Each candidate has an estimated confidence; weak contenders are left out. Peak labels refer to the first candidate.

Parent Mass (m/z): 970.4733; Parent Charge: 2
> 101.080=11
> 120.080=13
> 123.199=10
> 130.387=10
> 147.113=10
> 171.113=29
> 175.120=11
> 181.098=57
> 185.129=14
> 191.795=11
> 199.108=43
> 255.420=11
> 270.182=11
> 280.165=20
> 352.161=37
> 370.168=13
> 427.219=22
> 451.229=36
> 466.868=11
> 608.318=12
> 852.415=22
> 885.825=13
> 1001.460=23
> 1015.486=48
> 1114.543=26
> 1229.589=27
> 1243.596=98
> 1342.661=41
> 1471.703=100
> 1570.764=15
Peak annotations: 175.120 [y_1 +R], 608.318 [y_6], 852.415 [y_8 +TE[Methyl]], 1015.486 [y_9 +Y], 1114.543 [y_10 +V], 1243.596 [y_11 +E], 1342.661 [y_12 +V], 1471.703 [y_13 +E], 1570.764 [y_14 +V], 370.168 [b_4], 352.161 [b_4-H2O], 451.229 [b_5-H2O], 171.113 [int PT-CO], 181.098 [int PT-H2O], 199.108 [int PT], 427.219 [int PTVE], 120.080 [Imm-F]
Best hit: GNPTVEVEVYTE[Methyl]TGAFGR [85%]; else none of these [15%]
Molecular formula: C85H130N22O30; Monoisotopic mass: 1938.9323 Da; Precursor mass error: -0.1 ppm; Intensity explained: 77%; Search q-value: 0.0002; Source protein: Enolase (eno, P37869); Taxon: Bacillus subtilis; Precursor neutral mass: 1938.932 Da; Residues whose order the peaks leave open: G1-T4, T11-E12, T13-G17

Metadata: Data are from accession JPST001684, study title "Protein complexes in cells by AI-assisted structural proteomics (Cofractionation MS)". In terms of species, the sample is from Bacillus subtilis subsp. subtilis str. 168. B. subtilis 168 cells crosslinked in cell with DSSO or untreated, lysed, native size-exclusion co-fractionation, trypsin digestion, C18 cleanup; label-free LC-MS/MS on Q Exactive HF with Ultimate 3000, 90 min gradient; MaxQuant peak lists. Sample details: strain: 168. The peptides come from proteins digested with trypsin.